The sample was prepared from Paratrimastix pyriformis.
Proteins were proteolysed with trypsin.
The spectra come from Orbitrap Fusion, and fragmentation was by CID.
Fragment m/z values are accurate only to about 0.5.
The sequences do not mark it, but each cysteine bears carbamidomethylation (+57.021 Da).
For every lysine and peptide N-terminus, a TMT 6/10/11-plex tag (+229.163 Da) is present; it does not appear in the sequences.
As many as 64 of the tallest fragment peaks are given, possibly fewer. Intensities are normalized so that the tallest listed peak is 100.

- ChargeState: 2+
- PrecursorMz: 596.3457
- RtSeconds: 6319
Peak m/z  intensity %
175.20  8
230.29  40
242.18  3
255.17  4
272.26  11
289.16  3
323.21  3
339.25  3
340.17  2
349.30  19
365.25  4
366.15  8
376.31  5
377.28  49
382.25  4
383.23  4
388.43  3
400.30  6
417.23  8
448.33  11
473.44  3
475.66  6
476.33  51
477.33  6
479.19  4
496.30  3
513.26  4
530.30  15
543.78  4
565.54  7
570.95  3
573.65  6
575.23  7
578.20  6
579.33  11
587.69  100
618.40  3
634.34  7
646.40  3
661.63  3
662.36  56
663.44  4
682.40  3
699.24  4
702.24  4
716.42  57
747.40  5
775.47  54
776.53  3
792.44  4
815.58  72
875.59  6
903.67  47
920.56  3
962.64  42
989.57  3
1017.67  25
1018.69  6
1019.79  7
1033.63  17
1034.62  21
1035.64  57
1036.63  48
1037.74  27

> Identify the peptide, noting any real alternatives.
FVWLQNR (very strong)

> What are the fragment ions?
175.20 = y(1), 272.26 = y(2)-NH3, 289.16 = y(2), 349.30 = a(1), 377.28 = b(1), 400.30 = y(3)-NH3, 417.23 = y(3), 448.33 = a(2), 476.33 = b(2), 477.33 = b(2) M+1, 513.26 = y(4)-NH3, 530.30 = y(4), 587.69 = precursor-H2O²⁺, 634.34 = a(3), 662.36 = b(3), 663.44 = b(3) M+1, 716.42 = y(5), 775.47 = b(4), 776.53 = b(4) M+1, 815.58 = y(6), 875.59 = a(5), 903.67 = b(5), 989.57 = a(6), 1017.67 = b(6), 1018.69 = b(6) M+1

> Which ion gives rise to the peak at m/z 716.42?
What appears at m/z 716.42 is y(5), namely the last 5 residues (WLQNR), charge 1+.

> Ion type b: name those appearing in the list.
b1, b2, b3, b4, b5 and b6.